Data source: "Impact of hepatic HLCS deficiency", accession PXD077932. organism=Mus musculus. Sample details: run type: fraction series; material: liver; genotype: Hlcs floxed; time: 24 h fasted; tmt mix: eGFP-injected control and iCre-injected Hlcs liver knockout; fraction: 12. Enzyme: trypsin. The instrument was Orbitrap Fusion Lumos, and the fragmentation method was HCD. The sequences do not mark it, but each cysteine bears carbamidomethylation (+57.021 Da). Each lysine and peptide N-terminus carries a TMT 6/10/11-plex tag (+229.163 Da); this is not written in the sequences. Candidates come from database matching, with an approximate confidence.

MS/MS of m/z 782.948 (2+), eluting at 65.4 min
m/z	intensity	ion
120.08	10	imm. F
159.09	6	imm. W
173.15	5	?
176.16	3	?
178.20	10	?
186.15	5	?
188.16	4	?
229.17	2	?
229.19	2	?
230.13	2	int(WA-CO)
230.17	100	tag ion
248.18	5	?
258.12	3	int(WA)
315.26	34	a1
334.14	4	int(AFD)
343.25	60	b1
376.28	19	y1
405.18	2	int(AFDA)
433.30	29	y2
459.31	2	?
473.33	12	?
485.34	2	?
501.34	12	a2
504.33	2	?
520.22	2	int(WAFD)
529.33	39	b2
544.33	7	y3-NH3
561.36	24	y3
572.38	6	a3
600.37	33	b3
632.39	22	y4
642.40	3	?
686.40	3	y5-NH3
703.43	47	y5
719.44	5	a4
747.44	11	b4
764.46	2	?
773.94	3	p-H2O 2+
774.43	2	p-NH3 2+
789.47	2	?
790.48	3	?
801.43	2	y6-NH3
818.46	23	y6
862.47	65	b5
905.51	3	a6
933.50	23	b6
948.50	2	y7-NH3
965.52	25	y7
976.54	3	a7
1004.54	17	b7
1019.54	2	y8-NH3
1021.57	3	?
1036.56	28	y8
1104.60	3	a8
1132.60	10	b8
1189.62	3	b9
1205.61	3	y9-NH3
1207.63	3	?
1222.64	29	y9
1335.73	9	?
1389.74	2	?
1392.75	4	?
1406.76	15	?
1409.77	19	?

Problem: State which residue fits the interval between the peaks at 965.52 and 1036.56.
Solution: The observed gap, 71.04, agrees with the residue mass of alanine (A), 71.04.

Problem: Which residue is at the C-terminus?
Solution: Lysine (K)

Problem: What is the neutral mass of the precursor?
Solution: 1563.881 Da, i.e. (m/z − 1.00728) × 2.

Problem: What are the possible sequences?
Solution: LWAFDAAQGK (confident, 99%)

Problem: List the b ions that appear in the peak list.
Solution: b1, b2, b3, b4, b5, b6, b7, b8 and b9.